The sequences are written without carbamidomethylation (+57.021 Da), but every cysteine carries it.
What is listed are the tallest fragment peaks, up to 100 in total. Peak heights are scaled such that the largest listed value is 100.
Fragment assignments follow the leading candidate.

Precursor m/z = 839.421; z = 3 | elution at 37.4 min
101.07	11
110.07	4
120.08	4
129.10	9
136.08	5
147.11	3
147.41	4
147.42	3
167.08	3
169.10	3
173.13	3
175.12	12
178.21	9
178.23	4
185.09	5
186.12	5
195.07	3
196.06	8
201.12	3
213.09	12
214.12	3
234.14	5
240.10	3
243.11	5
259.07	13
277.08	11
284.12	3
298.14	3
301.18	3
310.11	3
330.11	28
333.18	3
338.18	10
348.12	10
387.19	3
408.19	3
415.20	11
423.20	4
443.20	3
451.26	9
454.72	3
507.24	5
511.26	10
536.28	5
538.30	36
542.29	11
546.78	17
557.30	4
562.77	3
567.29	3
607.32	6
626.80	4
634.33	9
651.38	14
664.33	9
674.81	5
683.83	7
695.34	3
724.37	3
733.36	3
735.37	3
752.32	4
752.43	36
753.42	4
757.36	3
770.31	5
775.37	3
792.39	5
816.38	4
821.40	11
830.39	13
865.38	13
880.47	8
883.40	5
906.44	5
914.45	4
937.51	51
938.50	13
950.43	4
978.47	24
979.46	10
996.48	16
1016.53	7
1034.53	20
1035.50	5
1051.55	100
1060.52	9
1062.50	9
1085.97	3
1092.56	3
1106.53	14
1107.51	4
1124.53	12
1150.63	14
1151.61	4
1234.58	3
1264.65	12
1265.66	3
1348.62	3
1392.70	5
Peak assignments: 101.07 imm. Q, 110.07 imm. H, 136.08 imm. Y, 173.13 internal IS-CO, 175.12 y1, 186.12 internal NV-CO, 201.12 internal IS, 213.09 b2-CH4SO, 214.12 internal NV, 243.11 internal QN, 259.07 b2-H2O, 277.08 b2, 284.12 b3-CH4SO, 310.11 internal GDH, 330.11 b3-H2O, 338.18 y2, 348.12 b3, 423.20 internal IGDH, 443.20 b4-H2O, 451.26 y3, 538.30 y4, 562.77 b10^2, 567.29 y10-NH3^2, 626.80 b11^2, 634.33 y5-NH3, 651.38 y5, 674.81 b12-H2O^2, 683.83 b12^2, 724.37 b13-H2O^2, 733.36 b13^2, 752.32 b7-H2O, 752.43 y6, 753.42 y6 M+1, 770.31 b7, 865.38 b8-H2O, 880.47 y7, 883.40 b8, 937.51 y8, 938.50 y8 M+1, 978.47 b9-H2O, 996.48 b9, 1034.53 y9-NH3, 1051.55 y9, 1106.53 b10-H2O, 1107.51 b10-NH3, 1124.53 b10, 1150.63 y10, 1151.61 y10 M+1, 1234.58 b11-H2O, 1264.65 y11, 1265.66 y11 M+1, 1348.62 b12-H2O, 1392.70 y12
Interpretation: EM(ox)AIGDHILQQNVNGQTISLYR - 99%
PTMs: oxidation on M2
Calculated mass: 2515.2489 Da
Backbone bonds with an ion: 17 of 21
Precursor neutral mass: 2515.241 Da

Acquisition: Experimental condition: run type: standard; material: synthetic tryptic peptide pool. MS/MS on Orbitrap Fusion ETD, fragmentation by HCD. The peptides are synthetic standards.